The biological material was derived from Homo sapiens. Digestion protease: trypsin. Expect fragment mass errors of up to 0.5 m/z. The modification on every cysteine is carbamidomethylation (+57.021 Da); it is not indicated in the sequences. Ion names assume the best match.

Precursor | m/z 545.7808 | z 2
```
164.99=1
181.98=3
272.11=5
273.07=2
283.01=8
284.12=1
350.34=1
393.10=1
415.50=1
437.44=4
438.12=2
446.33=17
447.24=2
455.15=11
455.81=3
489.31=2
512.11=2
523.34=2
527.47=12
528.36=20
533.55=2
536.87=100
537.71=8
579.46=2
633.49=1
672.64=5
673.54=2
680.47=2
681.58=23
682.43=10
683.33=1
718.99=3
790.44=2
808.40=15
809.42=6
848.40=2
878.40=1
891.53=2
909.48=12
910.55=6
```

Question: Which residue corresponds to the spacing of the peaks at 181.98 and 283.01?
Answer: The gap comes to 101.03. The residue that fits is threonine (T), residue mass 101.05.

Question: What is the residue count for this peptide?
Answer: 9 residues in total.

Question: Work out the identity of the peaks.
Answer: 181.98 = y1 | 283.01 = y2 | 446.33 = b8-18^2 | 455.15 = b8^2 | 536.87 = prec-18^2 | 579.46 = b5 | 680.47 = b6 | 790.44 = b7-18 | 808.40 = b7 | 809.42 = b7 13C | 891.53 = b8-18 | 909.48 = b8 | 910.55 = b8 13C

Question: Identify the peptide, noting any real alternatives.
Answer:
#1 VIHTQTQTY [99%]